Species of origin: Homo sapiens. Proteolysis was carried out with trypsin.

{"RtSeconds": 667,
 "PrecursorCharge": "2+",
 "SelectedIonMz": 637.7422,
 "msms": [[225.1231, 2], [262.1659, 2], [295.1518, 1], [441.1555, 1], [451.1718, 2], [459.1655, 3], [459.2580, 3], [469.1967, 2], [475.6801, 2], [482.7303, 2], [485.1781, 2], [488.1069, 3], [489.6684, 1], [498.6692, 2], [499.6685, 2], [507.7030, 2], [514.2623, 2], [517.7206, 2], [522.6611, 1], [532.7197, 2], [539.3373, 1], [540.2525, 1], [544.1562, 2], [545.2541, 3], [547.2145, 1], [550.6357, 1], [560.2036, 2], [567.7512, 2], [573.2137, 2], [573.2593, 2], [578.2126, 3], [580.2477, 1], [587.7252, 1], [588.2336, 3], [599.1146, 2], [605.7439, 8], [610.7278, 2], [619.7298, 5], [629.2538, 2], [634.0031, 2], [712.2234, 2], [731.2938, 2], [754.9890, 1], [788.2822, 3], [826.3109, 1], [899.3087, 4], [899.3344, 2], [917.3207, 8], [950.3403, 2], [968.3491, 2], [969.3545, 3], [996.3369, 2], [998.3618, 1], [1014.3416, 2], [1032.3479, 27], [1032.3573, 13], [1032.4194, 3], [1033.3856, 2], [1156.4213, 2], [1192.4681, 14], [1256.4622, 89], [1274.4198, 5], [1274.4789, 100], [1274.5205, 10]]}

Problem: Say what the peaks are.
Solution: b(2)-H2O (225.12), y(7) 2+ (459.17), b(4)-H2O (469.20), b(7)-H2O 2+ (498.67), y(5) (545.25), y(9) 2+ (573.21), precursor-CH4SO 2+ (605.74), b(5)-H2O (712.22), y(6) (788.28), y(7)-H2O (899.31), y(7) (917.32), y(8)-CH4SO (968.35), b(7) (1014.34), y(8) (1032.35), precursor (1274.48)

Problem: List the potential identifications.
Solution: ELDEY(+79.97)M(+15.99)HGGK
Estimated confidence: confident

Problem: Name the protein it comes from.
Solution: Phosphorylated adapter RNA export protein (PHAX, Q9H814), residues 174 to 183.